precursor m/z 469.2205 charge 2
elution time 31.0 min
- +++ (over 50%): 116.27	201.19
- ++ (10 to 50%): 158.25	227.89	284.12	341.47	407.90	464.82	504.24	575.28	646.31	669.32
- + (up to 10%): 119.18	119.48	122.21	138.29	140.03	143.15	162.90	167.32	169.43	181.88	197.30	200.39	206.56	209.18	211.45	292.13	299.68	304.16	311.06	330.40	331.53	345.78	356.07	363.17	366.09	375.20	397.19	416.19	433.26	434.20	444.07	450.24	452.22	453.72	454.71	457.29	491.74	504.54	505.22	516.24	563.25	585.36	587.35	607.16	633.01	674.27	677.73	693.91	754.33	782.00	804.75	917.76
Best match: SGFAAEAQ[Deamidated]R (confidence 0.99)
PTMs: deamidation on Q8; Calculated mass: 936.4301 Da; Explained intensity: 17%; Cleavages seen: 6 of 8; From protein: Transgelin (732906, Q1HQ70); Residues: 9-17; Protein's organism: Bombyx mori
Fragment annotation: 292.13 b3; 304.16 y2; 363.17 b4; 375.20 y3; 397.19 y7++; 416.19 b5-H2O; 434.20 b5; 504.24 y4; 563.25 b6; 575.28 y5; 646.31 y6

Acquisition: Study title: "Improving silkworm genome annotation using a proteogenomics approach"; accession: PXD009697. The sample originates from Bombyx mori. Proteins were digested with trypsin. Note that the instrument was LTQ Orbitrap.